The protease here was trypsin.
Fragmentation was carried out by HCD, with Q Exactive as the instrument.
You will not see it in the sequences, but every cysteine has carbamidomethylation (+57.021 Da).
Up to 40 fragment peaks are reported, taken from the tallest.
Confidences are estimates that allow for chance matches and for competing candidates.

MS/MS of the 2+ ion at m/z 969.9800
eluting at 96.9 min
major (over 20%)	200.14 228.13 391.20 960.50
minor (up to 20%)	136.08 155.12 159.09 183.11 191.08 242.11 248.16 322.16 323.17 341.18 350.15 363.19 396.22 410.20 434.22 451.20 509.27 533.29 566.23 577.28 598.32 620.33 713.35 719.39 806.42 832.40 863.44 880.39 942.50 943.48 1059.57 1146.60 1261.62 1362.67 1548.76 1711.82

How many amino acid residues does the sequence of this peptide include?
A total of 18 residues.

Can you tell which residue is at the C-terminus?
K, that is, lysine.

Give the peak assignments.
  248.16 y2 +TK
  363.19 y3 +D
  434.22 y4 +A
  533.29 y5 +V
  620.33 y6 +S
  719.39 y7 +V
  806.42 y8 +S
  863.44 y9 +G
  960.50 y10 +P
  1059.57 y11 +V
  1146.60 y12 +S
  1261.62 y13 +D
  1362.67 y14 +T
  1548.76 y15 +W
  1711.82 y16 +Y
  228.13 b2 +NI
  391.20 b3 +Y
  577.28 b4 +W
  880.39 b7 +TDS
  942.50 y10-H2O
  943.48 y10-NH3
  200.14 a2
  242.11 int PGS
  322.16 int YW-CO
  341.18 int SVPG
  350.15 int YW
  451.20 int YWT
  566.23 int YWTD
  136.08 imm Y
  159.09 imm W

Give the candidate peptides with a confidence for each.
NIYWTDSVPGSVSVADTK
Probability correct: 99%
Alternative assignments: none close

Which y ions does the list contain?
y2, y3, y4, y5, y6, y7, y8, y9, y10, y11, y12, y13, y14, y15 and y16.

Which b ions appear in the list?
b2, b3, b4 and b7.

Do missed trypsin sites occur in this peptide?
Zero missed sites.